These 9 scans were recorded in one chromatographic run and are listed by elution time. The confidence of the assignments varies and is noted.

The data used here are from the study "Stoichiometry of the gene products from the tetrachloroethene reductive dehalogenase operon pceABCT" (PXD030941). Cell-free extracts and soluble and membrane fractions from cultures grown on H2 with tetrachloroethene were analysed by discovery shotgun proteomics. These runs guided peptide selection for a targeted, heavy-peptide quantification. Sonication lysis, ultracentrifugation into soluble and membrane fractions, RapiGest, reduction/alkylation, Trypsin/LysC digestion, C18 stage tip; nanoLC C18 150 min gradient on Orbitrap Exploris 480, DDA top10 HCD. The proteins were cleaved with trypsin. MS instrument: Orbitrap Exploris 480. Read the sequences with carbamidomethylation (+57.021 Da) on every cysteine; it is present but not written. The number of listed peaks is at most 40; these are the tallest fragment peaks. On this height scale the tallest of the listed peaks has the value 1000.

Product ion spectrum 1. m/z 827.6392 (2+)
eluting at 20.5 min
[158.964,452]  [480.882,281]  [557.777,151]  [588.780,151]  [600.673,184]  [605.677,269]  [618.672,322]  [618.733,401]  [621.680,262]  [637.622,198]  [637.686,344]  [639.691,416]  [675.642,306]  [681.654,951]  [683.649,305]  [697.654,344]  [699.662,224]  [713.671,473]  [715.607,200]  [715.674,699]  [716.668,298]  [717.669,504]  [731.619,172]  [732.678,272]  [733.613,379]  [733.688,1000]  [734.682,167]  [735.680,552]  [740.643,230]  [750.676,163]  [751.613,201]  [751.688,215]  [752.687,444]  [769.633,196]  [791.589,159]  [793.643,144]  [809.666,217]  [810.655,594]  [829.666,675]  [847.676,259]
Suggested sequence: not identified

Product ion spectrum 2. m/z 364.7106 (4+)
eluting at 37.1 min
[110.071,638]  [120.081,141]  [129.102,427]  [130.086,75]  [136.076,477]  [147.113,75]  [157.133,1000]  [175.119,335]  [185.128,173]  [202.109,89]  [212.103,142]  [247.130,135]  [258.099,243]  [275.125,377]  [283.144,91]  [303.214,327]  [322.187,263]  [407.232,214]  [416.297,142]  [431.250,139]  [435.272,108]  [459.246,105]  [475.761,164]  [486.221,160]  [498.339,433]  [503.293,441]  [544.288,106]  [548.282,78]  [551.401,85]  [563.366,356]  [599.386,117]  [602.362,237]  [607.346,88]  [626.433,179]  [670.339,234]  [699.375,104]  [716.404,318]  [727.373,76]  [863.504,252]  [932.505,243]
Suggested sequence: not identified

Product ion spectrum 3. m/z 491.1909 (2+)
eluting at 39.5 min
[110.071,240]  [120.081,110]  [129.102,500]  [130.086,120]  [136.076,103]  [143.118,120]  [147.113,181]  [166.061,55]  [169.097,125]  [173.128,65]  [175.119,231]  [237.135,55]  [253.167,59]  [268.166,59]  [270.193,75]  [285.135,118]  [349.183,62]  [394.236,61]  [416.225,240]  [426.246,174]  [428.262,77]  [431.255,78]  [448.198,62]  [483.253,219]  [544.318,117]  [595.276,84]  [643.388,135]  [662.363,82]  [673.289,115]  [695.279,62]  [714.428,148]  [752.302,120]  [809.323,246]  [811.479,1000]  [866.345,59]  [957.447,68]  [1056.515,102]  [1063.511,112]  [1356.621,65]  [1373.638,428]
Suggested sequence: not identified

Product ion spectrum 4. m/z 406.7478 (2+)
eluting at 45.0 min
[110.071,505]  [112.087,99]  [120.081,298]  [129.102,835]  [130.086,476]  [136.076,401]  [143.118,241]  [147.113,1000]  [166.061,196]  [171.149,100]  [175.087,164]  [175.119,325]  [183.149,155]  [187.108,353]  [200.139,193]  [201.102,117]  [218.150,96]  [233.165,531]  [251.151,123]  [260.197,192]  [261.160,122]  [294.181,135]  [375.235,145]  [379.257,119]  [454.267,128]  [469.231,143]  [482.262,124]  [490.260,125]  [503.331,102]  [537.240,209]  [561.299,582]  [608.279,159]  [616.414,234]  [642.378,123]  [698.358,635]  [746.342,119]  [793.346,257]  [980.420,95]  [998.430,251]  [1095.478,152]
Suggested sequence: no reliable match

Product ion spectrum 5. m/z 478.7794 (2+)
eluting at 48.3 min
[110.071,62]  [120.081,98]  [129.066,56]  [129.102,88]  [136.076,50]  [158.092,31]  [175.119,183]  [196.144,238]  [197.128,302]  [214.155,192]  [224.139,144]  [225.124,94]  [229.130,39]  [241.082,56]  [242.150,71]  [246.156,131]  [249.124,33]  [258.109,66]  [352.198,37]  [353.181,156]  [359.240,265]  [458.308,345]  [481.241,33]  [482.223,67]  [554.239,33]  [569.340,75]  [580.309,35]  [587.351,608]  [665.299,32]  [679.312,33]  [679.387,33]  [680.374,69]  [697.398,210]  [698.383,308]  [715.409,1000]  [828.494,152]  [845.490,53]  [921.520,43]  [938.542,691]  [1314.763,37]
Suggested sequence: QLQEVLAR
Conf.: secure
Formula: C41H73N13O13; Intensity explained: 68%; Bonds covered: 7 of 7
Labelled peaks:
| m/z | ion |
|---|---|
| 715.409 | y6 |
| 587.351 | y5 |
| 458.308 | y4 |
| 698.383 | y6-NH3 |
| 359.240 | y3 |
| 697.398 | y6-H2O |
| 214.155 | a2 |
| 175.119 | y1 |
| 353.181 | b3-NH3 |
| 828.494 | y7 |
| 224.139 | b2-H2O |
| 246.156 | y2 |
| 225.124 | b2-NH3 |
| 569.340 | y5-H2O |
| 242.150 | b2 |
| 482.223 | b4-NH3 |
| 258.109 | internal QE |
| 229.130 | y2-NH3 |
| 352.198 | b3-H2O |
| 580.309 | b5-H2O |
| 481.241 | b4-H2O |
| 158.092 | y1-NH3 |

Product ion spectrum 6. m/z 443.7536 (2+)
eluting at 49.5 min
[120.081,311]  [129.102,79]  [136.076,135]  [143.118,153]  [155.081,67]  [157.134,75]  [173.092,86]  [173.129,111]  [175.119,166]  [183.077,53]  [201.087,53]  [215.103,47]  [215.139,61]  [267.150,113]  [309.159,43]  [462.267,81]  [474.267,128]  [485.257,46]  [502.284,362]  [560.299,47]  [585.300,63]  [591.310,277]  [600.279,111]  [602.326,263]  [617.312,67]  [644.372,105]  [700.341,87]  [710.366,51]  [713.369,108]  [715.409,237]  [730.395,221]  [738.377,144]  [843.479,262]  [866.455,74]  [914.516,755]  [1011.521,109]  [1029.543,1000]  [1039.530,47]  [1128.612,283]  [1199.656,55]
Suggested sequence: ELGLELGR
Conf.: favoured
Also possible: EAIVALDR - outside chance
The evidence is split between these peptides.
Labelled peaks (top candidate):
| m/z | ion |
|---|---|
| 175.119 | y1 |
| 474.267 | y4 |
| 644.372 | y6 |
| 215.139 | a2 |

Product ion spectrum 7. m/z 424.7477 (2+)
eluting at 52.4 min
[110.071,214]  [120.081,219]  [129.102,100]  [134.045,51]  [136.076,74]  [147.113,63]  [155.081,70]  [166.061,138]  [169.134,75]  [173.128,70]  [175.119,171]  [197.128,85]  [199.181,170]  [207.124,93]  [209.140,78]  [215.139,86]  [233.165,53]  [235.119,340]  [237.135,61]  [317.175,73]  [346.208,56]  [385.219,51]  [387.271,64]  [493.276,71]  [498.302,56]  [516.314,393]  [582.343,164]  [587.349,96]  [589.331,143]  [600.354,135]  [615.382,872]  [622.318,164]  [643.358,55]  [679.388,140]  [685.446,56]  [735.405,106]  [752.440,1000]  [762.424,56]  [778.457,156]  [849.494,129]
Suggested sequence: LLEFAQK
Conf.: probable
Formula: C40H65N9O11; Intensity explained: 15%; Bonds covered: 5 of 6
Labelled peaks:
| m/z | ion |
|---|---|
| 120.081 | Imm-F |
| 199.181 | a2 |
| 622.318 | y5 |
| 735.405 | y6 |
| 129.102 | y1-H2O |
| 493.276 | y4 |
| 147.113 | y1 |
| 346.208 | y3 |

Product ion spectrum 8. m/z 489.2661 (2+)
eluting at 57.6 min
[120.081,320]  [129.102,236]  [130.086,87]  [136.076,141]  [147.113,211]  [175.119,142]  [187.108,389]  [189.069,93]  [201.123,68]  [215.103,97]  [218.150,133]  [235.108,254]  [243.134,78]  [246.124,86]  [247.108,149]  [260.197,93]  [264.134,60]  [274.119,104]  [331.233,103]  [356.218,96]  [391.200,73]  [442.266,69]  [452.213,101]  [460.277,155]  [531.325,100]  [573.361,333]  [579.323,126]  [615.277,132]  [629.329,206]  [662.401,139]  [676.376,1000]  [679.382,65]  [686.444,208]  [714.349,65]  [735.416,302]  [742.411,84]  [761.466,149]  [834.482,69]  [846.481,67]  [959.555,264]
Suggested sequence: MGIPYQLR
Conf.: probable
Formula: C44H72N12O11S; Intensity explained: 24%; Bonds covered: 5 of 7
Labelled peaks:
| m/z | ion |
|---|---|
| 676.376 | y5 |
| 175.119 | y1 |
| 136.076 | Imm-Y |
| 579.323 | y4 |
| 189.069 | b2 |
| 846.481 | y7 |

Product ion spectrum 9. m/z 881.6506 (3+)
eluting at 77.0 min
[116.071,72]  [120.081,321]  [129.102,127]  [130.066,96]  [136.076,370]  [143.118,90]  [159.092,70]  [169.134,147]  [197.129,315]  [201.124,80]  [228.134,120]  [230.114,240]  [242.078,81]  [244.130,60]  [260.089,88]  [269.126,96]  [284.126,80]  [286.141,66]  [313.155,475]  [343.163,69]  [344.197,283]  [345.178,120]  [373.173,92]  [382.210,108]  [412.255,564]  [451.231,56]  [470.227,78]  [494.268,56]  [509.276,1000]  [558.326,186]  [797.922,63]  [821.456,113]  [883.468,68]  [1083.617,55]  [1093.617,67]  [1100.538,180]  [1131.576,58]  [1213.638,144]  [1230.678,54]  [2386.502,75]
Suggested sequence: unassigned